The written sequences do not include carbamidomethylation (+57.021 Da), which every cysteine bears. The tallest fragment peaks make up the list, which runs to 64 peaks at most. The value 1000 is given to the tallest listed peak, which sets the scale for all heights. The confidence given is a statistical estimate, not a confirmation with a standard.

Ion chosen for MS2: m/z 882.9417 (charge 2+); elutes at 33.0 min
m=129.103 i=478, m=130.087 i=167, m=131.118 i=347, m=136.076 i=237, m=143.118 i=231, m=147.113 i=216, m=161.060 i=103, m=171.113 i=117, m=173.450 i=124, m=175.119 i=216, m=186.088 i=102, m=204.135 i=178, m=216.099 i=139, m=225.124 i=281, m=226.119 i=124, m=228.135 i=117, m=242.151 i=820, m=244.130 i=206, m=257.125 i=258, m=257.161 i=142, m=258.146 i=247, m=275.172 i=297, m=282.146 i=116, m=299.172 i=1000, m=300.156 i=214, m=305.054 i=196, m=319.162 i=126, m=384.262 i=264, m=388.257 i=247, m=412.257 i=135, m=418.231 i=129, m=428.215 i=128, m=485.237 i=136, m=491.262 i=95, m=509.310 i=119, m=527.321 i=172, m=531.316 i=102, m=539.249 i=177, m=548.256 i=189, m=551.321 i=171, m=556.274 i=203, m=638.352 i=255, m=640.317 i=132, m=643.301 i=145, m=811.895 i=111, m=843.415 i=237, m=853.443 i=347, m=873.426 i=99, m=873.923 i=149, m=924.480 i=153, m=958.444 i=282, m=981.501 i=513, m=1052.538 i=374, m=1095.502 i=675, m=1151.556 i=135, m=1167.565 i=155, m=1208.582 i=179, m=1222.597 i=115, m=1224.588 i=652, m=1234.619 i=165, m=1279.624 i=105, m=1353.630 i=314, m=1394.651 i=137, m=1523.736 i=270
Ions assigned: {"147.113": "y1 +K", "275.172": "y2 +Q", "388.257": "y3 +I", "551.321": "y4 +Y", "638.352": "y5 +S", "853.443": "y7 +SQ", "924.480": "y8 +A", "981.501": "y9 +G", "1052.538": "y10 +A", "1167.565": "y11 +D", "1224.588": "y12 +G", "1353.630": "y13 +E", "1523.736": "y15 +GL", "242.151": "b2 +LQ", "299.172": "b3 +G", "412.257": "b4 +L", "129.103": "y1-H2O", "130.087": "y1-NH3", "257.161": "y2-H2O", "258.146": "y2-NH3", "225.124": "b2-NH3", "282.146": "b3-NH3", "384.262": "a4", "143.118": "internal-GL-CO", "171.113": "internal-GL", "186.088": "internal-QG", "216.099": "internal-SQ", "300.156": "internal-GLE", "428.215": "internal-QGLE", "136.076": "imm. Y"}
Matches:
* LQGLEGDAGASQSYIQK - 0.99
Calculated monoisotopic mass: 1763.8690 Da
Bond coverage: 14 of 16
Neutral mass: 1763.869 Da
Probable second peptide in the scan: AANLDAIHDTVHEMAR/2 at m/z 882.43, with y1 175.119, b3 257.125, b5 485.237, b6 556.274, y5 643.301, y7 843.415, y8 958.444, y9 1095.502, y10 1208.582, y11 1279.624, y12 1394.651

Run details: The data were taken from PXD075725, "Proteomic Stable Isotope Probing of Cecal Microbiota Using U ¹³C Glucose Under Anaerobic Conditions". Experimental condition: organism: mouse cecal microbiota; treatment: 100% U-13C glucose labelling; medium: deoxygenated M9 medium with 0.3 g/L sodium thioglycolate; setting: anaerobic incubation. Enzymatic digestion was performed using trypsin. The mass spectrometer used was Orbitrap Fusion Lumos, with HCD as the fragmentation method.